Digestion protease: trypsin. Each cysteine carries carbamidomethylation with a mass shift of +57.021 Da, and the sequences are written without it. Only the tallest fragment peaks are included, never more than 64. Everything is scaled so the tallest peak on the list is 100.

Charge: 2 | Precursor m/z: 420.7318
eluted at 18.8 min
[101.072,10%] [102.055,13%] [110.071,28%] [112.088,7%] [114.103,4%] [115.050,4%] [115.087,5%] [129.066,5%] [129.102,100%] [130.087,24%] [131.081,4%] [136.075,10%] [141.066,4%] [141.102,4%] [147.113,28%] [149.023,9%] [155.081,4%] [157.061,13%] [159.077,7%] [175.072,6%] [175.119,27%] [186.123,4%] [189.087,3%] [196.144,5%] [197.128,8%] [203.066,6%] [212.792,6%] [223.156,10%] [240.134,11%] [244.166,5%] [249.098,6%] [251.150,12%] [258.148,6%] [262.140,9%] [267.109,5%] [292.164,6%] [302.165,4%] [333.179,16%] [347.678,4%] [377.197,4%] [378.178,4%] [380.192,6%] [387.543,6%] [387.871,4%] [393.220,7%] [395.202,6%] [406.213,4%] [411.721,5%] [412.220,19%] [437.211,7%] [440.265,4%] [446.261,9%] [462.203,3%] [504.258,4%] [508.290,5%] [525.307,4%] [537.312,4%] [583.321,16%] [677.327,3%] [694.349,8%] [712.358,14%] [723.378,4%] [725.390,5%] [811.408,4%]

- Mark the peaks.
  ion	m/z
imm E	102.055
imm H	110.071
y_1-H2O	129.102
y_1-NH3	130.087
y_1	147.113
b_2-H2O	240.134
b_2	258.148
y_2	262.140
y_5++	292.164
y_3	333.179
b_6++	347.678
b_3-H2O	377.197
b_3-NH3	378.178
int EHI	380.192
b_3	395.202
p-H2O++	411.721
p-NH3++	412.220
int HIAD	437.211
y_4	446.261
b_4	508.290
y_5	583.321
b_6-NH3	677.327
b_6	694.349
y_6	712.358

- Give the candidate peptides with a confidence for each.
  1) KEHIADK | almost certain, 99%

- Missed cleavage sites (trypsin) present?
  The chain stayed uncut after K1, which makes 1.

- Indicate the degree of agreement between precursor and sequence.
  The calculated m/z is 420.7323, so the error is -1.3 ppm.

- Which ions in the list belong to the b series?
  b2, b3, b4 and b6.